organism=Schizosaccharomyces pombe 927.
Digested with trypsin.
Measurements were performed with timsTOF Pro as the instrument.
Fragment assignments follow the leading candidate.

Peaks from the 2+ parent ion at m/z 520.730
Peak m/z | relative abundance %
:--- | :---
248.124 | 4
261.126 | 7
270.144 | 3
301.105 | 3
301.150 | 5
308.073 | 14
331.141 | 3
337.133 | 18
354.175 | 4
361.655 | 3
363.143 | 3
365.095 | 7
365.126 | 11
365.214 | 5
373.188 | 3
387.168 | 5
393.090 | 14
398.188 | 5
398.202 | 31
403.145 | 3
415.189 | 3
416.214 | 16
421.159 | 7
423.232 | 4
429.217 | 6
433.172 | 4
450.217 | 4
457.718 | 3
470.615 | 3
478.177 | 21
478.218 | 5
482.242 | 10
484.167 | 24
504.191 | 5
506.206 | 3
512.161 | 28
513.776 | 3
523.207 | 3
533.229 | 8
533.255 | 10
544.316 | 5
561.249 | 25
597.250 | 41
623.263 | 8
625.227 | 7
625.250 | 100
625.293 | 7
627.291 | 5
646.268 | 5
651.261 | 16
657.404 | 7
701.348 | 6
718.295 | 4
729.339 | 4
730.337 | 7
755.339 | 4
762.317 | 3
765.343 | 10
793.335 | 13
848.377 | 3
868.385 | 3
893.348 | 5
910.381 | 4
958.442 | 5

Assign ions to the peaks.
248.124: y3+; 261.126: b2+; 270.144: int PAT; 301.150: y4-H2O+; 365.095: int M[Oxidation]C[Carbamidomethyl]G; 365.126: int C[Carbamidomethyl]GF; 373.188: int GFPA; 398.202: y5-H2O+; 403.145: b3-H2O+; 416.214: y5+; 421.159: b3+; 478.177: b4+; 512.161: int M[Oxidation]C[Carbamidomethyl]GF; 561.249: b5-CH4SO+; 597.250: a5+; 625.250: b5+; 729.339: b7-CH4SO+; 762.317: y8-H2O+; 765.343: a7+; 793.335: b7+

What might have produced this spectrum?
IM[Oxidation]C[Carbamidomethyl]GFPATGA, probability 99%

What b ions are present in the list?
b2, b3, b4, b5 and b7.

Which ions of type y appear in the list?
y3 and y5.

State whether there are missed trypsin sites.
Zero.

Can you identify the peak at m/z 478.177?
m/z 478.177 is b4+: the first 4 residues (IMCG), charge 1+.